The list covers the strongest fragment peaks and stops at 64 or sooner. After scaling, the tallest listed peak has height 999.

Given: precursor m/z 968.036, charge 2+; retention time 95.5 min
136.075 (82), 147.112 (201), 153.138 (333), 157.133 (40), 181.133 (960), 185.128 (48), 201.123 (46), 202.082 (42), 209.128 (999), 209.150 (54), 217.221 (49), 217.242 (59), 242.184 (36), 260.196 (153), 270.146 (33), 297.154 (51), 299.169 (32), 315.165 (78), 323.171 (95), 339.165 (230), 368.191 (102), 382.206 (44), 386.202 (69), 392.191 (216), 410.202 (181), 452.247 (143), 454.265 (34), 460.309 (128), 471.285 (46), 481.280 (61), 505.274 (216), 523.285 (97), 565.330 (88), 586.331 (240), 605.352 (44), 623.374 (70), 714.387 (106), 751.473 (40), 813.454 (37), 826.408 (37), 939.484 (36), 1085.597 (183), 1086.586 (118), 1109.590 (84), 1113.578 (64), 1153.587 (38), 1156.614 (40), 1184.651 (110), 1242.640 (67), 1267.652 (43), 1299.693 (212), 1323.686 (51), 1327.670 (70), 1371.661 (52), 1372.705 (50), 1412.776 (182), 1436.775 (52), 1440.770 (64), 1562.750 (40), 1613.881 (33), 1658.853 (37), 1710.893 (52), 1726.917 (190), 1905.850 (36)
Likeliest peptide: ALNSIIDVYHK[Carboxymethyl]YSLIK - uncertain
Precursor neutral mass: 1934.057 Da
Peak identities:
m/z 136.075: imm Y
m/z 147.112: y1
m/z 157.133: a2
m/z 185.128: b2
m/z 242.184: y2-18
m/z 260.196: y2
m/z 299.169: b3
m/z 368.191: b4-18
m/z 386.202: b4
m/z 460.309: y4
m/z 481.280: b5-18
m/z 623.374: y5
m/z 1109.590: y8
m/z 1323.686: y10
m/z 1436.775: y11
m/z 1658.853: b14-17

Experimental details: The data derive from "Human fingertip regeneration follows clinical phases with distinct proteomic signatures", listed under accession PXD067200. The sample was taken from Homo sapiens. Enzymatic digestion was performed using trypsin. Measurements were performed with Q Exactive HF as the instrument.